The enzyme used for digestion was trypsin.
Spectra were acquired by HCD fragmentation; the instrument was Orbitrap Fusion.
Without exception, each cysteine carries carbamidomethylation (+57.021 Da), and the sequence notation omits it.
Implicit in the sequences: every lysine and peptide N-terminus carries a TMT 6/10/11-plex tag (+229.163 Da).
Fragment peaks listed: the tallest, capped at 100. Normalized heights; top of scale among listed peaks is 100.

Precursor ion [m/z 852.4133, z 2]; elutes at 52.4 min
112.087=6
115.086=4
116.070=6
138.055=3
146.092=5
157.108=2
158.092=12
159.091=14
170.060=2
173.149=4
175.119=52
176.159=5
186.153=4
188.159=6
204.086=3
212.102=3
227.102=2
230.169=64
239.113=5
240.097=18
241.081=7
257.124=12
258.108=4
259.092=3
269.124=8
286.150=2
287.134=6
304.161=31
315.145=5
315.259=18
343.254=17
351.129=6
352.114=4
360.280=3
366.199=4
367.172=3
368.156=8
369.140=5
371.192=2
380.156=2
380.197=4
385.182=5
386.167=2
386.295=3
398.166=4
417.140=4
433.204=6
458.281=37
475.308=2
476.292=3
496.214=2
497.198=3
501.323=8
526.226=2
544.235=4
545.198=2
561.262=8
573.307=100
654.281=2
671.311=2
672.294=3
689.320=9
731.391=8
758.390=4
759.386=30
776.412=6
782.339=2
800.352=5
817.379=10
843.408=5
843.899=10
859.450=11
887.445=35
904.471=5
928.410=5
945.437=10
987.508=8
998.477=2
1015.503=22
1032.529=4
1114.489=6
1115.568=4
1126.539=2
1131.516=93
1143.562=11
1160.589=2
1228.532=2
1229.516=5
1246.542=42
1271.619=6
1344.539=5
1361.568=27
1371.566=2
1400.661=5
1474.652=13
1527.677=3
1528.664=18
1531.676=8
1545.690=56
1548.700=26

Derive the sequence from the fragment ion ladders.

The precursor ion (m/z 852.4133, charge 2+) has a neutral mass of 1702.812 Da.

Beginning at water plus a proton (19.018), read the y ions from the C-terminus:
y1 175.119: +156.101 = R
y2 304.161: +129.042 = E
y3 433.204: +129.043 = E
y4 561.262: +128.058 = Q
y5 689.320: +128.058 = Q
y6 817.379: +128.059 = Q
y7 945.437: +128.058 = Q
y8 1131.516: +186.079 = W
y9 1246.542: +115.026 = D
y10 1361.568: +115.026 = D
MH+ minus the last y ion: 342.25 = L/I with the terminal +229.16

b series from the N-terminal end, starting value H+ (1.007):
b1 343.254: +342.247 = L/I with the terminal +229.16
b2 458.281: +115.027 = D
b3 573.307: +115.026 = D
b4 759.386: +186.079 = W
b5 887.445: +128.059 = Q
b6 1015.503: +128.058 = Q
b7 1143.562: +128.059 = Q
b8 1271.619: +128.057 = Q
b9 1400.661: +129.042 = E
The gap from the last b ion to the whole peptide (MH+, less water) is 285.15, which corresponds to a gap that could be E + R, or V + W

The spectrum is assigned to LDDWQQQQEER, calculated mass 1702.811 Da. These steps cannot tell L from I.

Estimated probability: 0.99
Matched peaks:
m/z 573.307: b(3)
m/z 1131.516: y(8)
m/z 230.169: tag ion
m/z 175.119: y(1)
m/z 1246.542: y(9)
m/z 458.281: b(2)
m/z 887.445: b(5)
m/z 304.161: y(2)
m/z 759.386: b(4)
m/z 1361.568: y(10)
m/z 1015.503: b(6)
m/z 240.097: internal-QE-H2O
m/z 315.259: a(1)
m/z 343.254: b(1)
m/z 159.091: imm W
m/z 257.124: internal-QQ
m/z 158.092: y(1)-NH3
m/z 859.450: a(5)
m/z 1143.562: b(7)
m/z 945.437: y(7)
m/z 817.379: y(6)
m/z 843.899: precursor-NH3++
m/z 689.320: y(5)
m/z 731.391: a(4)
m/z 368.156: internal-QQE-H2O
m/z 561.262: y(4)
m/z 987.508: a(6)
m/z 241.081: internal-EE-H2O
m/z 1114.489: y(8)-NH3
m/z 1271.619: b(8)
m/z 287.134: y(2)-NH3
m/z 112.087: imm R-NH3
m/z 433.204: y(3)
m/z 928.410: y(7)-NH3
m/z 1400.661: b(9)
m/z 1229.516: y(9)-NH3
m/z 843.408: precursor-H2O++
m/z 315.145: internal-WQ
m/z 385.182: internal-QQQ
m/z 1344.539: y(10)-NH3
m/z 800.352: y(6)-NH3
m/z 544.235: y(4)-NH3
m/z 258.108: internal-QE
m/z 417.140: internal-DDW
m/z 1115.568: a(7)
m/z 672.294: y(5)-NH3
m/z 259.092: internal-EE
m/z 386.167: internal-QQE
m/z 157.108: y(1)-H2O
m/z 545.198: internal-DDWQ
m/z 286.150: y(2)-H2O
m/z 1126.539: b(7)-NH3
m/z 998.477: b(6)-NH3
m/z 1228.532: y(9)-H2O
m/z 671.311: y(5)-H2O